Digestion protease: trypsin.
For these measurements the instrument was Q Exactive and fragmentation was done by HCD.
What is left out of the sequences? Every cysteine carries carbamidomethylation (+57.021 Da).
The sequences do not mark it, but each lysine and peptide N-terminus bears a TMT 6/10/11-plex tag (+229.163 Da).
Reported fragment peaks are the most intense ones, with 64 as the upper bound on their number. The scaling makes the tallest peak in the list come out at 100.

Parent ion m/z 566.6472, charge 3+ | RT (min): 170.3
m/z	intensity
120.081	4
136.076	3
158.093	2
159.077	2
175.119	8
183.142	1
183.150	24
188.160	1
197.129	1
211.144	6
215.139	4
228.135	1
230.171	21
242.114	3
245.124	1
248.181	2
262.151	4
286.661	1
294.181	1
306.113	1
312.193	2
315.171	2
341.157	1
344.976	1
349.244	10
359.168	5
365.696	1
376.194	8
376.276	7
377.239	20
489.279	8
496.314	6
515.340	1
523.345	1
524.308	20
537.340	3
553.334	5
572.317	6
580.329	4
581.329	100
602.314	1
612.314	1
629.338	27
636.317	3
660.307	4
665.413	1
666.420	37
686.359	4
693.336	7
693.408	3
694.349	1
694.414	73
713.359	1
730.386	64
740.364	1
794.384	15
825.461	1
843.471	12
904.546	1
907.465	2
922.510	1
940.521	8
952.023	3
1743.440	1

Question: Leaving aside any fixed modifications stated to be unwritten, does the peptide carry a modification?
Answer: Yes, the peptide has oxidation on M9.

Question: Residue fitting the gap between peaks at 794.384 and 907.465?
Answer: Observed 113.081, residue mass 113.084, matched to leucine or isoleucine (L/I).

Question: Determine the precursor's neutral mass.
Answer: Taking the proton mass 1.00728 off the m/z and then multiplying by 3 gives 1696.920 Da.

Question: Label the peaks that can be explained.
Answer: immonium F 120.081; y1-NH3 158.093; internal-TG 159.077; y1 175.119; internal-LP-CO 183.150; internal-IT-H2O 197.129; internal-LP 211.144; internal-IT 215.139; internal-LN 228.135; intact tag 230.171; y2-NH3 245.124; y2 262.151; internal-PIT-H2O 294.181; internal-TGM[Oxidation] 306.113; internal-PIT 312.193; a1 349.244; y3-NH3 359.168; y3 376.194; b1 377.239; y4 489.279; a2 496.314; b2 524.308; a3 553.334; y5-CH4SO 572.317; b3 581.329; y6-CH4SO 629.338; y5 636.317; a4 666.420; y6 693.336; b4 694.414; y7-CH4SO 730.386; y7 794.384; y8-CH4SO 843.471; b6 904.546; y8 907.465; y9-CH4SO 940.521

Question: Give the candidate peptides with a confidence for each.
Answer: FFGLPITGM[Oxidation]LNSR (prob. 99%)

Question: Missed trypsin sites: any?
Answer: Missed cleavages: none.

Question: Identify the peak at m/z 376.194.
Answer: m/z 376.194 corresponds to y3, i.e. the last 3 residues (NSR), charge 1+.

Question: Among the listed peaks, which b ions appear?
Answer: b1, b2, b3, b4 and b6.